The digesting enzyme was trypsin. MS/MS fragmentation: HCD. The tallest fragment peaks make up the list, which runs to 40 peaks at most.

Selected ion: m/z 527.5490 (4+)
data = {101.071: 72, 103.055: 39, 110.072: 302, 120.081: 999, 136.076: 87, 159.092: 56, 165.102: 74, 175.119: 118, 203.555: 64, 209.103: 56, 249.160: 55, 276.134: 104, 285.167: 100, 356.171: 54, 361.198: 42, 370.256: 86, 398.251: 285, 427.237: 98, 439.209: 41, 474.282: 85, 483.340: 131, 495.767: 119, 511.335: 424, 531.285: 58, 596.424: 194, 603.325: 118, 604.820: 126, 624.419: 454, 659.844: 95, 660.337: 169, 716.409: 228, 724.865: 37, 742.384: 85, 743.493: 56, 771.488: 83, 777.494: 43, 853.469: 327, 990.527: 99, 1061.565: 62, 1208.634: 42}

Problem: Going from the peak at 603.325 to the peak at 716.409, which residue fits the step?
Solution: The distance between the peaks is 113.084, which fits the residue mass of leucine or isoleucine (L/I), 113.084.

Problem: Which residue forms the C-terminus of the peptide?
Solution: R, arginine.

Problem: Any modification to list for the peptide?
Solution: No, nothing to report.

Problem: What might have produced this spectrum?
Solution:
1. RQLLLFQFAHHLELWR | secure

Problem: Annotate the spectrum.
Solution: immonium Q (101.071), immonium H (110.072), immonium F (120.081), immonium W (159.092), y(1) (175.119), internal AH (209.103), internal FQ (276.134), b(2) (285.167), internal FAH (356.171), y(2) (361.198), a(3) (370.256), b(3) (398.251), y(6) 2+ (427.237), y(3) (474.282), a(4) (483.340), y(7) 2+ (495.767), b(4) (511.335), y(8) 2+ (531.285), a(5) (596.424), y(4) (603.325), y(9) 2+ (604.820), b(5) (624.419), y(10)-H2O 2+ (659.844), y(10)-NH3 2+ (660.337), y(5) (716.409), y(11) 2+ (742.384), a(6) (743.493), b(6) (771.488), y(6) (853.469), y(7) (990.527), y(8) (1061.565), y(9) (1208.634)

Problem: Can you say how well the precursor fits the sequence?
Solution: The deviation from the calculated m/z of 527.5483 is +1.4 ppm.

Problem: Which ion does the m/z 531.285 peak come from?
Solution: m/z 531.285 represents y(8) 2+, namely the last 8 residues (AHHLELWR), charge 2+.